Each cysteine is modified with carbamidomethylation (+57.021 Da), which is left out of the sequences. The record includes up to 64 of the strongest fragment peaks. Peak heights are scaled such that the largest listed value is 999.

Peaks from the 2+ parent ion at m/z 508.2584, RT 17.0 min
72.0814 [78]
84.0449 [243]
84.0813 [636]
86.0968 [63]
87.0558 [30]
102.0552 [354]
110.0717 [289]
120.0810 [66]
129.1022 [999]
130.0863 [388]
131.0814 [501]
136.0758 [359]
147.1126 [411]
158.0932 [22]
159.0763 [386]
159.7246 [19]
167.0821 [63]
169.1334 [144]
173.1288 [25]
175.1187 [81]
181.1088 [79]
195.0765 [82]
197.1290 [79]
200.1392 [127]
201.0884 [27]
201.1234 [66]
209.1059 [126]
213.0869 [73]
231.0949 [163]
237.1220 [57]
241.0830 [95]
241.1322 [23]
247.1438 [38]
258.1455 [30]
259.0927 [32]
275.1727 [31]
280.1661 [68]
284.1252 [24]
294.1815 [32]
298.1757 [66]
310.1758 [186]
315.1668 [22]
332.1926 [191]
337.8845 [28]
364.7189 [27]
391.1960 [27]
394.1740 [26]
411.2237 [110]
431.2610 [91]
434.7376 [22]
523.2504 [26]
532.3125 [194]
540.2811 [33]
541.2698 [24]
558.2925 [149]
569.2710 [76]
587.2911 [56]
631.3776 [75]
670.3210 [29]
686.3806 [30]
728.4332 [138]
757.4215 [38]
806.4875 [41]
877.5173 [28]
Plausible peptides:
1) EEAKFTYK - near certain
Elemental formula: C47H70N10O15
Calculated monoisotopic mass: 1014.5022 Da
Mass error: +0.0 ppm
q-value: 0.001
Observed mass: 1014.502 Da
Stretches of unproven order: none
Fragment ions:
84.04: Imm-E-H2O
84.08: Imm-K-NH3
102.06: a1
120.08: Imm-F
129.10: y1-H2O
130.09: y1-NH3
136.08: Imm-Y
147.11: y1
231.09: a2
241.08: b2-H2O
259.09: b2
310.18: y2
411.22: y3
540.28: y4-H2O
541.27: y4-NH3
558.29: y4
686.38: y5
757.42: y6

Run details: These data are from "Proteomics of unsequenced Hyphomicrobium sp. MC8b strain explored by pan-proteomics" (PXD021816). The origin of the sample is Hyphomicrobium sp. MC8b. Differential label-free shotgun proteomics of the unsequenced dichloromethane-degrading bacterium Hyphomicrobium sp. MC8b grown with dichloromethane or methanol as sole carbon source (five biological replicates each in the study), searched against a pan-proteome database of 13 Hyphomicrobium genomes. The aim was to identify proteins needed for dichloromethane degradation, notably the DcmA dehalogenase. Recorded for this sample: strain: MC8b; material: cells; medium: mineral minimal medium; time: exponential phase; genome: PRJEB40967. The proteins had been digested by trypsin. The spectra were recorded on Q Exactive HF.